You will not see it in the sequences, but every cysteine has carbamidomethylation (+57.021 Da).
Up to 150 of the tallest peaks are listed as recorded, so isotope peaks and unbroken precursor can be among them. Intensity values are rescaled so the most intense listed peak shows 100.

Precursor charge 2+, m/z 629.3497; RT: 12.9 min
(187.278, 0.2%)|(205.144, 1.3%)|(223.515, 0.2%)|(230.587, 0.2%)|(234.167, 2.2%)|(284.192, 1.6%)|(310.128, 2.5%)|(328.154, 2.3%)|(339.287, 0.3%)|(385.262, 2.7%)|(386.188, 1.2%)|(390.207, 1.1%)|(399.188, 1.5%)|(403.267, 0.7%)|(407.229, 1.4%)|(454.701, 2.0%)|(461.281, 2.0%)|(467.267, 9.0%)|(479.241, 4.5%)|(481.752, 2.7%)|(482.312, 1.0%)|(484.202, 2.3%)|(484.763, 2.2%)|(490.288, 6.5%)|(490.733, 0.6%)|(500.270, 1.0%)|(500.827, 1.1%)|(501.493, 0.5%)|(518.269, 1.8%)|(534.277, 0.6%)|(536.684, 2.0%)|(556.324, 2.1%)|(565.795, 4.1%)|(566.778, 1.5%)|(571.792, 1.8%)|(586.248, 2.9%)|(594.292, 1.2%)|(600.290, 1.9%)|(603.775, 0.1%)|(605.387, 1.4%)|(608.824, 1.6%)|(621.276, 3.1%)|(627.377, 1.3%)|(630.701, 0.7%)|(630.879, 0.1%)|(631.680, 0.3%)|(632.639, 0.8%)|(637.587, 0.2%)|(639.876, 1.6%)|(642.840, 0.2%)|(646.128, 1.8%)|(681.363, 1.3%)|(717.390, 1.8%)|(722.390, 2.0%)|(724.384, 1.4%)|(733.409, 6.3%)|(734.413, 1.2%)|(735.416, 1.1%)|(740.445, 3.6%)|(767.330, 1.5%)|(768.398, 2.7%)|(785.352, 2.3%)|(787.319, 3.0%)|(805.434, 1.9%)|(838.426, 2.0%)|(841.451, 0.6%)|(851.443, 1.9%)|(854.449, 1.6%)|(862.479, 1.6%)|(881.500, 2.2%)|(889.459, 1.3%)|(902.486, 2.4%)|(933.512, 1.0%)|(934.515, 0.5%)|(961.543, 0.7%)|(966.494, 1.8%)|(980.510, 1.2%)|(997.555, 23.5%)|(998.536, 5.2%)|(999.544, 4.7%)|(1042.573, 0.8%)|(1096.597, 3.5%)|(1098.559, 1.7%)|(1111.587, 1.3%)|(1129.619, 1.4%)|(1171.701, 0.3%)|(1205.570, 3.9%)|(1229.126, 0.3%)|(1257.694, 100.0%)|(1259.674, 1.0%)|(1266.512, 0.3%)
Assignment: FIEQIHSQKK (strong, 90%)
Elemental formula: C57H92N16O16; Theoretical neutral mass: 1256.6877 Da; From protein: Aspartate kinase (Fjoh_2575, A5FGQ9); Location: 480-489; Measured neutral mass: 1256.685 Da
Explained peaks: y8 at 997.555 | y6 at 740.445 | y3-H2O at 385.262 | b6 at 768.398 | b7-NH3 at 838.426 | b8-NH3 at 966.494 | b4 at 518.269 | b9 at 1111.587 | y8-NH3 at 980.510 | b3 at 390.207 | y3 at 403.267

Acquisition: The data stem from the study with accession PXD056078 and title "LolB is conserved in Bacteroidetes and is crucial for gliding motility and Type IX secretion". The sample was sourced from Flavobacterium johnsoniae. Outer membrane fractions of Flavobacterium johnsoniae wild type and lolA1 or lolB1 deletion strains grown in rich CYE medium were compared by label-free proteomics. The aim was to see which outer membrane proteins and lipoproteins, especially gliding and Type IX secretion components, depend on LolA1 and LolB1. enzyme=trypsin. The experiment used timsTOF Pro as its mass spectrometer.